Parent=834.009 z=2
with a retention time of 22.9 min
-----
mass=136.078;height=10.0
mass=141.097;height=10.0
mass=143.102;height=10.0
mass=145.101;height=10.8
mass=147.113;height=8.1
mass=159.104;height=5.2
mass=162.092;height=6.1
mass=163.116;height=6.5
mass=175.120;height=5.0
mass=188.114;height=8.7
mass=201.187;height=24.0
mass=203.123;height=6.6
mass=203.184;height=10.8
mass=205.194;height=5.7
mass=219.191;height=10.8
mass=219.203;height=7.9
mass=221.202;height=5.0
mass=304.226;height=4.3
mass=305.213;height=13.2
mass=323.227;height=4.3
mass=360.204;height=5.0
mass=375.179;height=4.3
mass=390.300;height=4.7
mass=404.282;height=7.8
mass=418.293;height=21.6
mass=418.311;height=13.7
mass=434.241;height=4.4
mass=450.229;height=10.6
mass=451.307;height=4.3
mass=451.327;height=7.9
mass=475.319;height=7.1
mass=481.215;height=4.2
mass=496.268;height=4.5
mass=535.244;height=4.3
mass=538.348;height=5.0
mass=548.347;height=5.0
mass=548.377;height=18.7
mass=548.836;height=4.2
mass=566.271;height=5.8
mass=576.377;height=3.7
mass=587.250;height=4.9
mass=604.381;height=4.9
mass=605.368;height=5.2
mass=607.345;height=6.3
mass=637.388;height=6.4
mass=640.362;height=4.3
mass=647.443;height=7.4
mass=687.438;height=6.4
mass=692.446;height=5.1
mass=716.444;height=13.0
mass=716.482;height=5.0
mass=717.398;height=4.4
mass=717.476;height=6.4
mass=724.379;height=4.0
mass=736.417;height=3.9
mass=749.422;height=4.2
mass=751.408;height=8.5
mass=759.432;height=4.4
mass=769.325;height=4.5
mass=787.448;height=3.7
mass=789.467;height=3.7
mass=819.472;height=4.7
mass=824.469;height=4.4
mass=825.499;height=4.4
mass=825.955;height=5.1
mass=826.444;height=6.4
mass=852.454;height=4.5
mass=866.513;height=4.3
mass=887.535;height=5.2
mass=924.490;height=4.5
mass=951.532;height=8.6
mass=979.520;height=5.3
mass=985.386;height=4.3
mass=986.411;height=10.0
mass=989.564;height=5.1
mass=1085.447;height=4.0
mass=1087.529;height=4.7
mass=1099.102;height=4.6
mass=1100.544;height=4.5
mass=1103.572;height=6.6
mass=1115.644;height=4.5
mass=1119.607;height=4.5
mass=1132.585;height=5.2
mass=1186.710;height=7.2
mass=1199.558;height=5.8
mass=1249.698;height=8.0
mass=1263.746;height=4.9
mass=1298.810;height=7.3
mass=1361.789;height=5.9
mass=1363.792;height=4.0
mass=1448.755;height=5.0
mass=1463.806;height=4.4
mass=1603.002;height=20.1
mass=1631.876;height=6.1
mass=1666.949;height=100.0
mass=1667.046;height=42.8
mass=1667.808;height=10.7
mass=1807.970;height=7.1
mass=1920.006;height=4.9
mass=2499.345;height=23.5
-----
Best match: [iTRAQ8plex]-IWM[Oxidation]TVPAPK[iTRAQ8plex]
Match confidence: 90%
Other possibilities: none
Elemental formula: C64[13C]14H127N17[15N]2O18S
Monoisotopic mass: 1665.9738 Da
Explained intensity: 14%
Neutral mass: 1666.003 Da
Residues the ladder does not order: P6-A7
Interpreted peaks: 451.327 = y1 +K[iTRAQ8plex]; 548.377 = y2 +P; 1249.698 = y8; 418.293 = b1 +[iTRAQ8plex]-I; 604.381 = b2 +W; 751.408 = b3 +M[Oxidation]; 852.454 = b4 +T; 951.532 = b5 +V; 1119.607 = b7 +PA; 887.535 = b5-CH4SO; 390.300 = a1; 576.377 = a2; 824.469 = a4; 305.213 = whole tag

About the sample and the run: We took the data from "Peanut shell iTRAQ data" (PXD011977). Sample from Arachis hypogaea. Sample conditions: run type: fraction series; material: shell; extract: high-pH reversed-phase peptide fraction; itraq channels: mixed treatment conditions. For digestion, trypsin was used. The data come from TripleTOF 5600.